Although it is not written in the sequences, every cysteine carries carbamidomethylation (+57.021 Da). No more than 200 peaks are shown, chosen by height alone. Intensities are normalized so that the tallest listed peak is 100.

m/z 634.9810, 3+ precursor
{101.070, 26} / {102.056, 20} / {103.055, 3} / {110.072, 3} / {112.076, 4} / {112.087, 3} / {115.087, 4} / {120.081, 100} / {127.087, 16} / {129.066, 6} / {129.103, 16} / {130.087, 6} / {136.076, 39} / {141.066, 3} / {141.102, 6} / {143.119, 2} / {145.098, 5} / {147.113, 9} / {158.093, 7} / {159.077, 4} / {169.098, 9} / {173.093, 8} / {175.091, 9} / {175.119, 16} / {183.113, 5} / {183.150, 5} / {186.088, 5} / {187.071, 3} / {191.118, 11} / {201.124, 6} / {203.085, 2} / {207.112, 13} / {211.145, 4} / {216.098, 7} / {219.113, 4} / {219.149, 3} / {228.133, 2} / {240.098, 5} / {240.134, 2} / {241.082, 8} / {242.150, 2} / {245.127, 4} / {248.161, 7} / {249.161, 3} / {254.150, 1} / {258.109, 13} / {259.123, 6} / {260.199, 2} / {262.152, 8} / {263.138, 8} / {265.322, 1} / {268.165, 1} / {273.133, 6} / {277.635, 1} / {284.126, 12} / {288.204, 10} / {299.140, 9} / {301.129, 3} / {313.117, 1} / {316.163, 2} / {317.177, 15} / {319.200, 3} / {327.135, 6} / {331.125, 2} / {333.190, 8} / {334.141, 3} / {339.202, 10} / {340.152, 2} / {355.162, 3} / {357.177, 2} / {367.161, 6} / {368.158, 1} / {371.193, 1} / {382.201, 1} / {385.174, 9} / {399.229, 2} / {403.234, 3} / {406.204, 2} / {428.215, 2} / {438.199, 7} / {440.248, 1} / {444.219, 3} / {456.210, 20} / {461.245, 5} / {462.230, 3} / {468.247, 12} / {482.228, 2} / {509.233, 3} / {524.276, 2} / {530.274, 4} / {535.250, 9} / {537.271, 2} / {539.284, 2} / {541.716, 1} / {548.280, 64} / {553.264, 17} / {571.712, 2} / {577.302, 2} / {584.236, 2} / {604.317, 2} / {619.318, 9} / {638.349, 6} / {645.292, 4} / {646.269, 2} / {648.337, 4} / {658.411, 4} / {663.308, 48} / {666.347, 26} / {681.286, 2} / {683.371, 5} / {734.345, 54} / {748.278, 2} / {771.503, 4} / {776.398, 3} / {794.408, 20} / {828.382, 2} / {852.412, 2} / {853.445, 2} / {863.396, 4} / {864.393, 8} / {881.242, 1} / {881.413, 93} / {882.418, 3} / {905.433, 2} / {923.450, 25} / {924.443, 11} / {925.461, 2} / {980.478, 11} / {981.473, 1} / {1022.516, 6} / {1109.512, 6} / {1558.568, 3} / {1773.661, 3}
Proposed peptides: {"APADTPLQEVFADSQASR": "almost certain"}
Mods: none
Chemical formula: C81H127N23O30
Monoisotopic mass: 1901.9119 Da
Intensity explained: 69%
Backbone bonds with an ion: 16 of 17
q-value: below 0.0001
Precursor neutral mass: 1901.921 Da
Stretches of unproven order: A1-P2
Assignments: imm. Q (101.070), imm. E (102.056), imm. R-NH3 (112.087), imm. F (120.081), int(AS-H2O) (141.066), a2 (141.102), y1-NH3 (158.093), int(AS) (159.077), b2 (169.098), y1 (175.119), int(PL-CO) (183.150), int(AD) (187.071), int(FA-CO) (191.118), int(PL) (211.145), int(SQ) (216.098), int(FA) (219.113), int(QE-H2O) (240.098), b3 (240.134), int(LQ) (242.150), y2-NH3 (245.127), int(QE) (258.109), y2 (262.152), int(PAD) (284.126), int(DSQ-H2O) (313.117), y3-NH3 (316.163), int(DSQ) (331.125), y3 (333.190), int(FAD) (334.141), int(PLQ) (339.202), b4 (355.162), int(QEV) (357.177), int(LQE) (371.193), int(PADT) (385.174), a5 (428.215), b5-H2O (438.199), int(TPLQ) (440.248), y4-NH3 (444.219), b5 (456.210), y4 (461.245), int(PLQE) (468.247), y9-NH3(2+) (482.228), y5-H2O (530.274), b6-H2O (535.250), y5 (548.280), b6 (553.264), a7 (638.349), y6-H2O (645.292), b7-H2O (648.337), y6 (663.308), b7 (666.347), y7 (734.345), b8-H2O (776.398), b8 (794.408), y8-H2O (863.396), y8-NH3 (864.393), y8 (881.413), y8 iso1 (882.418), b9-H2O (905.433), b9 (923.450), y9 (980.478), y9 iso1 (981.473), b10 (1022.516)

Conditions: Experimental condition: material: cell pellet. Cleaved with trypsin. For these measurements the instrument was Q Exactive.